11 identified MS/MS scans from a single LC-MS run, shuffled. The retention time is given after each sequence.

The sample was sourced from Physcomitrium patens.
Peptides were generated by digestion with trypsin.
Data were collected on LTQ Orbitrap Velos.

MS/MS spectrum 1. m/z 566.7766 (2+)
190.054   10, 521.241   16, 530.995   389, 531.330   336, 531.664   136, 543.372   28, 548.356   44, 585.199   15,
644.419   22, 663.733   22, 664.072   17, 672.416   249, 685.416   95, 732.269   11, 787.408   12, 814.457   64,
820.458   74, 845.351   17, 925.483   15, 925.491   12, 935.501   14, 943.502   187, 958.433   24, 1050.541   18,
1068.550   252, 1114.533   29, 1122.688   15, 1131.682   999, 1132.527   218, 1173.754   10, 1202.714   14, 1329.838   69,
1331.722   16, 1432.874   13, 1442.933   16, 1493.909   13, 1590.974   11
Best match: [Acetyl]-M[Oxidation]EEHFILR (confidence 0.99)
Fragment assignments:
531.33 y4-NH3
943.50 y7
685.42 y5
814.46 y6
548.36 y4
958.43 b7
845.35 b6
585.20 b4
925.49 y7-H2O
732.27 b5
190.05 b1
Eluted at 168.6 min

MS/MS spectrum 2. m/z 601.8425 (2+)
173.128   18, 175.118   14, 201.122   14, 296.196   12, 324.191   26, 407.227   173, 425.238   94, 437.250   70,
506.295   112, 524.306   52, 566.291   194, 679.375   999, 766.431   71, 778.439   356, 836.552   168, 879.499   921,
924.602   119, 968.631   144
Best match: [Gln->pyro-Glu]-QIVTVLEYVR (confidence 0.99)
Fragment assignments:
679.38 y5
778.44 y6
566.29 y4
407.23 b4-H2O
506.30 b5-H2O
425.24 b4
766.43 b7
437.25 y3
524.31 b5
324.19 b3
173.13 int. VT-CO
201.12 int. VT
175.12 y1
296.20 a3
Eluted at 325.3 min

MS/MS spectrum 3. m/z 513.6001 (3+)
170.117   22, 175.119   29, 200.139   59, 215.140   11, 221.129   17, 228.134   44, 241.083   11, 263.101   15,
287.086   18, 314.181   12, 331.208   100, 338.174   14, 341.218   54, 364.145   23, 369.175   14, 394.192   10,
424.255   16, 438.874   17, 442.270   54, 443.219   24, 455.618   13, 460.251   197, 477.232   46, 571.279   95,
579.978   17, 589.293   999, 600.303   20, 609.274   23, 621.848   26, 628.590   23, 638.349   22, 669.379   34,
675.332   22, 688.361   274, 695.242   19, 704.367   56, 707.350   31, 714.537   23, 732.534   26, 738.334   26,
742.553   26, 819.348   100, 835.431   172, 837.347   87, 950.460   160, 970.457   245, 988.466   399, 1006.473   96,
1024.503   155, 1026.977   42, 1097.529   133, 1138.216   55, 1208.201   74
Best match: NLLTFDFVEEGVR (confidence 0.99)
Fragment assignments:
589.29 y5
688.36 y6
460.25 y4
835.43 y7
950.46 y8
1097.53 y9
331.21 y3
571.28 y5-H2O
200.14 a2
704.37 b6
341.22 b3
442.27 b4
477.23 int. LTFD
228.13 b2
175.12 y1
424.26 b4-H2O
263.10 int. FD
314.18 y3-NH3
215.14 int. LT
Eluted at 282.7 min

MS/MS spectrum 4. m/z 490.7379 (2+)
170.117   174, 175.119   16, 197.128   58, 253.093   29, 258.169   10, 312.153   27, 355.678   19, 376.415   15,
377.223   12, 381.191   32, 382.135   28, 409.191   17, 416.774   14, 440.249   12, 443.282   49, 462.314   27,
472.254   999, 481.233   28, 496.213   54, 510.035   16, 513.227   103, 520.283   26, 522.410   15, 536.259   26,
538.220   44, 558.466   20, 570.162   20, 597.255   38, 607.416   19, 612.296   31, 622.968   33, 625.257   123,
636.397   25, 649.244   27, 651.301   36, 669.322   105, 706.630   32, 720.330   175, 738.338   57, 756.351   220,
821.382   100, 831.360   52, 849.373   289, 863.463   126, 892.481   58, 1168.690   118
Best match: [Gln->pyro-Glu]-QLSGVHDEL (confidence 0.99)
Fragment assignments:
849.37 b8
756.35 y7
720.33 b7
669.32 y6
513.23 y4
821.38 a8
197.13 a2
738.34 y7-H2O
831.36 b8-H2O
651.30 y6-H2O
612.30 y5
382.14 int. HDE
312.15 b3
Eluted at 198.6 min

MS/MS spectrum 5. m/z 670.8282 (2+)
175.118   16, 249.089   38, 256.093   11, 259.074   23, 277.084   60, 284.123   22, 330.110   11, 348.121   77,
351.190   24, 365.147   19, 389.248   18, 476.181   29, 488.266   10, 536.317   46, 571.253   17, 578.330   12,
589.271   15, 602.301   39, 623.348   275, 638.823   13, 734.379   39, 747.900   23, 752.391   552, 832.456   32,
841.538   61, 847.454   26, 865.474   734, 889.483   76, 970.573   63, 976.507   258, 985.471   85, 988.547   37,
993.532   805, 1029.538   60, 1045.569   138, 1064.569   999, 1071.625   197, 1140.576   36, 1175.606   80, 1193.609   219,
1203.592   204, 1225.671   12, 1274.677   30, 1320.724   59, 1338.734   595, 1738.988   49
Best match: M[Oxidation]EAQLESFTLR (confidence 0.99)
Fragment assignments:
1064.57 y9
993.53 y8
865.47 y7
752.39 y6
623.35 y5
976.51 y8-NH3
1193.61 y10
1175.61 y10-H2O
348.12 b3
277.08 b2
536.32 y4
734.38 y6-H2O
249.09 a2
476.18 b4
259.07 b2-H2O
284.12 b3-CH4SO
389.25 y3
571.25 b5-H2O
175.12 y1
330.11 b3-H2O
488.27 y8-H2O++
Eluted at 183.2 min

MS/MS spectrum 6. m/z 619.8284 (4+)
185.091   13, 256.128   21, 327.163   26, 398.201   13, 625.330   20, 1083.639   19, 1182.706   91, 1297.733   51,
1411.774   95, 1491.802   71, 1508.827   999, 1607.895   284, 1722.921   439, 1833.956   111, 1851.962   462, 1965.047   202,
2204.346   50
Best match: [Acetyl]-AAAAANLEDVPNDVLFHELLRR (confidence 0.99)
Fragment assignments:
1508.83 y12
1851.96 y15
1722.92 y14
1607.90 y13
1965.05 y16
1833.96 y15-H2O
1411.77 y11
1182.71 y9
1491.80 y12-NH3
1297.73 y10
327.16 b4
256.13 b3
625.33 b7
1083.64 y8
185.09 b2
398.20 b5
Eluted at 304.8 min

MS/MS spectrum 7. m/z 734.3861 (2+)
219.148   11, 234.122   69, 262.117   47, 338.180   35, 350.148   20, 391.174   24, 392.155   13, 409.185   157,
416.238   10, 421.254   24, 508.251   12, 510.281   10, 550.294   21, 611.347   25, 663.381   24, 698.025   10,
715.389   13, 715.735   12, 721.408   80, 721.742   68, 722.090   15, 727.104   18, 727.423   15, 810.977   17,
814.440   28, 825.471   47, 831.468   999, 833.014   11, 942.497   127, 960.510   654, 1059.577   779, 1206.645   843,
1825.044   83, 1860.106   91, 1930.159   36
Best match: NFFVEPALEVFR (confidence 0.99)
Fragment assignments:
831.47 y7
1206.65 y10
1059.58 y9
960.51 y8
409.19 b3
942.50 y8-H2O
234.12 a2
262.12 b2
814.44 y7-NH3
391.17 b3-H2O
421.25 y3
663.38 y5
550.29 y4
392.16 b3-NH3
508.25 b4
416.24 y7++
Eluted at 292.1 min

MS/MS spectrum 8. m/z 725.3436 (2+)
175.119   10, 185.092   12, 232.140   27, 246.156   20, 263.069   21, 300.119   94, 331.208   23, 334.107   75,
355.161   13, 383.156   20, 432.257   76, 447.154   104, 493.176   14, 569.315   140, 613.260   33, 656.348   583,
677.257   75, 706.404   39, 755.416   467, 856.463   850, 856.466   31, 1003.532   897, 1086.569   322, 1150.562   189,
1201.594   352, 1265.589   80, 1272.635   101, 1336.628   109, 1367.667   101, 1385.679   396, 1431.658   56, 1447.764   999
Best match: [Acetyl]-AADM[Oxidation]FTVSHTVGR (confidence 0.99)
Fragment assignments:
1003.53 y9
856.46 y8
656.35 y6
755.42 y7
1201.59 y11-CH4SO
1086.57 y10-CH4SO
1150.56 y10
569.32 y5
1336.63 y12
447.15 b4
1272.64 y12-CH4SO
300.12 b3
1265.59 y11
432.26 y4
677.26 b6-H2O
334.11 int. ADM[Oxidation]
232.14 y2
331.21 y3
263.07 int. DM[Oxidation]
383.16 b4-CH4SO
185.09 b2
175.12 y1
Eluted at 158.4 min

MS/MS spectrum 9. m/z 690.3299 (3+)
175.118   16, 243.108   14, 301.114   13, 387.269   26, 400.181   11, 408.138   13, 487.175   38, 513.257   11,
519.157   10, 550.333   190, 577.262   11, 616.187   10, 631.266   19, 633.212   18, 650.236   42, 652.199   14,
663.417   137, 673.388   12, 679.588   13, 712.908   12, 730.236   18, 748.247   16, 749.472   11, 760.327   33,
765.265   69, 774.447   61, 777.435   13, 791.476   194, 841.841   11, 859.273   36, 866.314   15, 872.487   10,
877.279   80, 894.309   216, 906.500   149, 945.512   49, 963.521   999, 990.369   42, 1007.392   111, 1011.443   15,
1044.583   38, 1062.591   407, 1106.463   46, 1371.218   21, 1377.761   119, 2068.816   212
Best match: NQDEYDEIVGDQIYIVR (confidence 0.99)
Fragment assignments:
963.52 y8
1062.59 y9
894.31 b7
791.48 y6
550.33 y4
906.50 y7
663.42 y5
1007.39 b8
877.28 b7-NH3
765.27 b6
774.45 y6-NH3
945.51 y8-H2O
1106.46 b9
650.24 b5
990.37 b8-NH3
1044.58 y9-H2O
487.18 b4
387.27 y3
633.21 b5-NH3
175.12 y1
866.31 a7
243.11 b2
301.11 int. GDQ
408.14 int. DEY
400.18 int. VGDQ
Eluted at 249.2 min

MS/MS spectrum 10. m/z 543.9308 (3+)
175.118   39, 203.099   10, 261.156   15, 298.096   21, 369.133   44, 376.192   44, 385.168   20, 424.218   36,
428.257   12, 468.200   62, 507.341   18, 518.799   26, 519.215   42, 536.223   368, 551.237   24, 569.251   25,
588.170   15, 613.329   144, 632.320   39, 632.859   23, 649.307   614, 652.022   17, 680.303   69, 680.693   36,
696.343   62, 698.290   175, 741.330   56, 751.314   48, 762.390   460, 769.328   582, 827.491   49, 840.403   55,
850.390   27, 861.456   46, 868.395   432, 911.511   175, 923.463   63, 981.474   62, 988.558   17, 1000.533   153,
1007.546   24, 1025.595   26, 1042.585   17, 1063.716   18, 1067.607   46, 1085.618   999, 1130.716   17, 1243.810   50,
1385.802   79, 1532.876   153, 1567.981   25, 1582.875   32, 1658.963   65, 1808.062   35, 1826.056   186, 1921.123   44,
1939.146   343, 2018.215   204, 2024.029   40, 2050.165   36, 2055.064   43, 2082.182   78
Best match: C[Carbamidomethyl]HAVTEAVIIC[Carbamidomethyl]SNR (confidence 0.99)
Fragment assignments:
649.31 y5
769.33 b7
762.39 y6
868.40 b8
536.22 y4
698.29 b6
981.47 b9
468.20 b4
741.33 a7
840.40 a8
751.31 b7-H2O
861.46 y7
369.13 b3
376.19 y3
175.12 y1
850.39 b8-H2O
569.25 b5
551.24 b5-H2O
298.10 b2
385.17 b7++
Eluted at 37.8 min

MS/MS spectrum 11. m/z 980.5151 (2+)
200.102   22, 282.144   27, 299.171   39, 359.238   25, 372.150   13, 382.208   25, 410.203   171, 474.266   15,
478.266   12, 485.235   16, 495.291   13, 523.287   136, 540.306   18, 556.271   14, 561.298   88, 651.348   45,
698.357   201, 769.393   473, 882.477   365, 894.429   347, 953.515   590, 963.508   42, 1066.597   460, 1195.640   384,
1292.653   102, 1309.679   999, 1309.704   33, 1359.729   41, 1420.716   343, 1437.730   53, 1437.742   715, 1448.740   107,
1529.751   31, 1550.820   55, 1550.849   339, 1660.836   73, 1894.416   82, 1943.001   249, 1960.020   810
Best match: [Gln->pyro-Glu]-QVAQLQNELAIAHSDLAR (confidence 0.99)
Fragment assignments:
1309.68 y12
1960.02 prec
1437.74 y13
953.52 y9
769.39 y7
1066.60 y10
1195.64 y11
882.48 y8
894.43 b8
1420.72 y13-NH3
698.36 y6
410.20 b4
523.29 b5
1292.65 y12-NH3
561.30 y5
1550.82 y14
651.35 b6
299.17 int. VAQ
282.14 b3
359.24 y3
382.21 a4
200.10 int. AQ
485.24 int. LQNE
474.27 y4
495.29 a5
372.15 int. QNE
Eluted at 272.6 min